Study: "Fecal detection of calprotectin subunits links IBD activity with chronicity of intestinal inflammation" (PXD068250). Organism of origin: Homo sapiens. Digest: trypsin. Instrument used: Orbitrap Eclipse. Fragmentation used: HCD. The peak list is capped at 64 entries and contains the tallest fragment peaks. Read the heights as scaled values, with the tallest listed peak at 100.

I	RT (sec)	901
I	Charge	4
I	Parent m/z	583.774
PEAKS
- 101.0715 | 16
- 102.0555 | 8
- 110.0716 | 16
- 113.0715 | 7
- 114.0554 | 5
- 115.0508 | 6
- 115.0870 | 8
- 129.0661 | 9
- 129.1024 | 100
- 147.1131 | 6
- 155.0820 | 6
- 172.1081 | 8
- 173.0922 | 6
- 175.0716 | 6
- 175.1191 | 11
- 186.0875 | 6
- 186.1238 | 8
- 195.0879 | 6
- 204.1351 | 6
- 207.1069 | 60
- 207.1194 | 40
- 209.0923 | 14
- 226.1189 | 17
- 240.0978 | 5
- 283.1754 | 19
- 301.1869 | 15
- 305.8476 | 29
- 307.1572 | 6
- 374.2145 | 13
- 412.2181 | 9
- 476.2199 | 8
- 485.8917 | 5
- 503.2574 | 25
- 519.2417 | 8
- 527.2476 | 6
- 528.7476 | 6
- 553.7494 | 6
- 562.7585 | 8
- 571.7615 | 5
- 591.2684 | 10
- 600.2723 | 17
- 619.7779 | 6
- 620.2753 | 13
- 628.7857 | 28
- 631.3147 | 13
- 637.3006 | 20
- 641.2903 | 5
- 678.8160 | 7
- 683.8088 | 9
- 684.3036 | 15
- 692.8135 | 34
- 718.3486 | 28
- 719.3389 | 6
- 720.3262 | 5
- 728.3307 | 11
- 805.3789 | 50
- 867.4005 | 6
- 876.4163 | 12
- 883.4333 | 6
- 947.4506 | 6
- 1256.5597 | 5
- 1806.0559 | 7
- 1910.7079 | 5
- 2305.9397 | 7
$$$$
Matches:
1. QSGTRHAETSSGGQAASSQEQAR via the M+1 peak, probability 99%
Elemental formula: C89H147N35O39 | Calculated monoisotopic mass: 2330.0595 Da | Species: Homo sapiens | Measured neutral mass: 2331.067 Da (M+1 peak) | Stretches of unproven order: Q1-E8, T9-S11, Q21-A22
Matched peaks:
101.0715	a1
102.0555	imm(E)
110.0716	imm(H)
115.0508	int(GG)
175.0716	int(SS)
175.1191	y1
186.0875	int(GQ)
307.1572	y5-H2O 2+
374.2145	y3
476.2199	b9-NH3 2+
485.8917	b15 3+
503.2574	y4
519.2417	b10-H2O 2+
562.7585	b11-H2O 2+
571.7615	b11 2+
591.2684	b12-H2O 2+
600.2723	b12 2+
619.7779	b13-H2O 2+
620.2753	b13-NH3 2+
628.7857	b13 2+
631.3147	y5
683.8088	b14-H2O 2+
684.3036	b14-NH3 2+
692.8135	b14 2+
718.3486	y6
728.3307	b15 2+
805.3789	y7
867.4005	b8
876.4163	y8
947.4506	y9
1256.5597	b13